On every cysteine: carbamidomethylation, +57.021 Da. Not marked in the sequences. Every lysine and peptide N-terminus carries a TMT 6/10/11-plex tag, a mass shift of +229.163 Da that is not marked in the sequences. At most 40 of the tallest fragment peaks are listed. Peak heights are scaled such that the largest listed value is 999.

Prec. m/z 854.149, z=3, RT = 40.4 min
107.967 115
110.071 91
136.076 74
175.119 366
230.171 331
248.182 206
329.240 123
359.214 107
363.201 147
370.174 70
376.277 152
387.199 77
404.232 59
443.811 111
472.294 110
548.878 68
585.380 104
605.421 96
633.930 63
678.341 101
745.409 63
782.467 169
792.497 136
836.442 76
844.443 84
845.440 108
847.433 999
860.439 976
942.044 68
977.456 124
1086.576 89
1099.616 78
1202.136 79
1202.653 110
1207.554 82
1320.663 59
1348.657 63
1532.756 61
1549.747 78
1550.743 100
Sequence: VISKPLLGSTEPSDTVDSTR
Match confidence: 99%
Calculated monoisotopic mass: 2559.4161 Da; Matched intensity: 31%; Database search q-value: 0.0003; Taxon: Rattus norvegicus; Order not shown by the fragments: I2-K4, P5-L6, T10-E11, P12-D14, T15-D17, S18-T19
What each peak is: 175.119 y1 | 230.171 cleaved tag | 329.240 b1 | 363.201 y3 | 443.811 b4(2+) | 548.878 b6(2+) | 605.421 b7(2+) | 633.930 b8(2+) | 678.341 y6 | 792.497 b11(2+) | 942.044 b14(2+) | 977.456 y9 | 1099.616 b17(2+) | 1207.554 y11

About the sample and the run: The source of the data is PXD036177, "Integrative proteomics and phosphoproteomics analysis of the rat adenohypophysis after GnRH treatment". The sample originates from Rattus norvegicus. Digestion was done with trypsin. Instrument: Q Exactive HF (fragmentation by HCD).